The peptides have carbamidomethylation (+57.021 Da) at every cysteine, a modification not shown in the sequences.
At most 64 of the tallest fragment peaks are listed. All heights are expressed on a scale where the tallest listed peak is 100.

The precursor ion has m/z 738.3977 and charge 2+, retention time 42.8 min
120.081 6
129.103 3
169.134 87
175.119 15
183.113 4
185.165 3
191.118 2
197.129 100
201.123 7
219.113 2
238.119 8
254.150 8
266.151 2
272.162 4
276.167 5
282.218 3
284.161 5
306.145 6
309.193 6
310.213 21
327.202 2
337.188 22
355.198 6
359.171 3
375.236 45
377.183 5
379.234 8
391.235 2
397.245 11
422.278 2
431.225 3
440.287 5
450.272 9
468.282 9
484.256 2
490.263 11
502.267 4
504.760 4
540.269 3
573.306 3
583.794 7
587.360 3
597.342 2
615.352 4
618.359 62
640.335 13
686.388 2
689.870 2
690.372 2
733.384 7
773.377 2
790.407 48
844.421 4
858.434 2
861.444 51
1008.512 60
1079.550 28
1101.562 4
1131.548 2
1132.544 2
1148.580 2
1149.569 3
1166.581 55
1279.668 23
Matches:
  PVISAFAGDKDVTR (confidence 0.99)
Elemental formula: C65H106N18O21
Calculated mass: 1474.7780 Da
Bond coverage: 13 of 13
Observed mass: 1474.781 Da
Stretches of unproven order: none
Assigned peaks:
imm. F: 120.081
a2: 169.134
y1: 175.119
int. IS-H2O: 183.113
int. AF-CO: 191.118
b2: 197.129
int. IS: 201.123
int. AF: 219.113
int. ISA-H2O: 254.150
int. ISA: 272.162
y2: 276.167
a3: 282.218
int. SAF: 306.145
b3: 310.213
y3: 375.236
int. SAFA: 377.183
b4-H2O: 379.234
b4: 397.245
y8++: 431.225
a5: 440.287
b5-H2O: 450.272
b5: 468.282
y4: 490.263
y9++: 504.760
y11++: 583.794
a6: 587.360
b6-H2O: 597.342
b6: 615.352
y5: 618.359
y12++: 640.335
b7: 686.388
y13++: 689.870
y13++ isotope: 690.372
y6: 733.384
y7-NH3: 773.377
y7: 790.407
y8-NH3: 844.421
b9: 858.434
y8: 861.444
y9: 1008.512
y10: 1079.550
b11: 1101.562
y11-H2O: 1148.580
y11: 1166.581
y12: 1279.668

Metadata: Species: Homo sapiens. Enzymatic digestion was performed using trypsin. Fragment ions were generated by HCD.